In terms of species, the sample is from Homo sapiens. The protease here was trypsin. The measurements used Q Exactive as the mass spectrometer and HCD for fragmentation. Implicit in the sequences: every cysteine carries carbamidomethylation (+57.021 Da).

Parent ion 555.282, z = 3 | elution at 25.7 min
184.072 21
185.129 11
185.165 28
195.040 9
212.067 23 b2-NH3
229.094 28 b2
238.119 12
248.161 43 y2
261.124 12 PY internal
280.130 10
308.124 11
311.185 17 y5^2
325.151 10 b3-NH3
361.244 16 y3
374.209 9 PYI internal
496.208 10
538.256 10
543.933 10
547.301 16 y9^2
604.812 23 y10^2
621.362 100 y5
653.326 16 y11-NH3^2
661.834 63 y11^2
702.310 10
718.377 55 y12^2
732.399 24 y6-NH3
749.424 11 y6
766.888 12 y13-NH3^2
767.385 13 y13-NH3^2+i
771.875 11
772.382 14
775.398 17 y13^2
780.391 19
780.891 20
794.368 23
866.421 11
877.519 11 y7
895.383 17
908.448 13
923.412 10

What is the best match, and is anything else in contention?
NNLNDSEKQPYITK
Assignment confidence: 99%
Could also be: none

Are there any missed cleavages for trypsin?
Cleavage did not occur after K8; the total is 1.

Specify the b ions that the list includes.
b2.

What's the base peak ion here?
What appears at m/z 621.362 is y5, namely the last 5 residues (PYITK), charge 1+.

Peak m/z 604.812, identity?
Ion: y10^2. m/z: 604.812. Corresponds to the last 10 residues (DSEKQPYITK), charge 2+.